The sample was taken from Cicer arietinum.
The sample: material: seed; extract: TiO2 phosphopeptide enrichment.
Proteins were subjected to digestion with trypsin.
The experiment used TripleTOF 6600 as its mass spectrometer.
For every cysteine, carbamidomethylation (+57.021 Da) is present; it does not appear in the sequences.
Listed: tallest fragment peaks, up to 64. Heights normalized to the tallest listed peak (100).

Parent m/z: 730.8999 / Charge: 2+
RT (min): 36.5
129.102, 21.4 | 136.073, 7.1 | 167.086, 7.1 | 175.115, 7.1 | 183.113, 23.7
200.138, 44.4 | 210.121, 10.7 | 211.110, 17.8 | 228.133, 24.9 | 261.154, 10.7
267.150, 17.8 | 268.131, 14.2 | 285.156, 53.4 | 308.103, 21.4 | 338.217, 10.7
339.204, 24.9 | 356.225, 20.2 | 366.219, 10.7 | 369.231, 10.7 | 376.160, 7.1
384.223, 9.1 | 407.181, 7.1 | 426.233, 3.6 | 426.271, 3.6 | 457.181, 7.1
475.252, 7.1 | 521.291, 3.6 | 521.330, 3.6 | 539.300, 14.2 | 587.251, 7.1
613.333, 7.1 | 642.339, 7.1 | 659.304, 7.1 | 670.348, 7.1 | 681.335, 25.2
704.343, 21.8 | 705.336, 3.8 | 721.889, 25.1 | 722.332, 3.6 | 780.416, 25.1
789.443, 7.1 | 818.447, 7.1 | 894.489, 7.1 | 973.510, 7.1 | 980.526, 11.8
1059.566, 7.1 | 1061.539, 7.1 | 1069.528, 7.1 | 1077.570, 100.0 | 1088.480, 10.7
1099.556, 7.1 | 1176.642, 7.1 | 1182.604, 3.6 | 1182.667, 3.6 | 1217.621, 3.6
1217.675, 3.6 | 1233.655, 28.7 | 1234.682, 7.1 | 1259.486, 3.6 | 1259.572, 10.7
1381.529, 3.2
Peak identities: 129.102 is y1-H2O | 200.138 is a2 | 210.121 is b2-H2O | 211.110 is b2-NH3 | 228.133 is b2 | 261.154 is y2 | 267.150 is b3-H2O | 268.131 is b3-NH3 | 285.156 is b3 | 308.103 is CF internal | 366.219 is b4-H2O | 384.223 is b4 | 539.300 is y9²⁺ | 681.335 is y5 | 704.343 is PSLVCF internal | 721.889 is precursor-H2O²⁺ | 780.416 is y6 | 980.526 is y8 | 1059.566 is y9-H2O | 1077.570 is y9 | 1176.642 is y10 | 1233.655 is y11
Interpretation: QVGVPSLVCFLNK - 99%
Modified residues: only the fixed ones | Mass error: -0.3 ppm | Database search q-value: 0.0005 | Observed mass: 1459.785 Da